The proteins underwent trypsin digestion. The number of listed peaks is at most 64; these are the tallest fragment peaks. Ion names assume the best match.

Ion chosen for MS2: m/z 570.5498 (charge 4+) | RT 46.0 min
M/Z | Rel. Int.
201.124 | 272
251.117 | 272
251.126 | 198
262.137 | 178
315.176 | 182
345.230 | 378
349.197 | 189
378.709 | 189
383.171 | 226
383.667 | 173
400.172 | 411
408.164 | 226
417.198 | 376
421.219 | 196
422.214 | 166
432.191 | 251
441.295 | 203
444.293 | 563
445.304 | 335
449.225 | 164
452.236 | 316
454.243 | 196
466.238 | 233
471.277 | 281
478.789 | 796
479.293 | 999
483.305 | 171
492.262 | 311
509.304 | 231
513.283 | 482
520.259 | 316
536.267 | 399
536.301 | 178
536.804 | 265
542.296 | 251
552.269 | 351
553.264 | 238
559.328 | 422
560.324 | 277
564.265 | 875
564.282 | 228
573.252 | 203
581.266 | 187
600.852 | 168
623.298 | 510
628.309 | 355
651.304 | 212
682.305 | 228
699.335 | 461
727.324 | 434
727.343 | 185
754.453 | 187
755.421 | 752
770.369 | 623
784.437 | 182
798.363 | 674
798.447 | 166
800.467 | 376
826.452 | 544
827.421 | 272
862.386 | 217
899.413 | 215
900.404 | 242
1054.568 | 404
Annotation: a2 (251.117) | y3 (345.230) | b3 (408.164) | y4 (444.293) | y9++ (478.789) | a4 (536.267) | y10++ (536.301) | y5-NH3 (542.296) | y5 (559.328) | b4 (564.265) | a5 (699.335) | b5 (727.324) | y7-NH3 (755.421) | a6 (770.369) | b6 (798.363) | y8-NH3 (826.452) | y10-NH3 (1054.568)
Best hit: FMERYAPNAKDLAGRDVVAR
Probability correct: 90%
Modifications: none; Theoretical neutral mass: 2278.1641 Da; Measured neutral mass: 2278.170 Da; Residues whose order the peaks leave open: F1-E3, P7-K10, L12-R15, V18-R20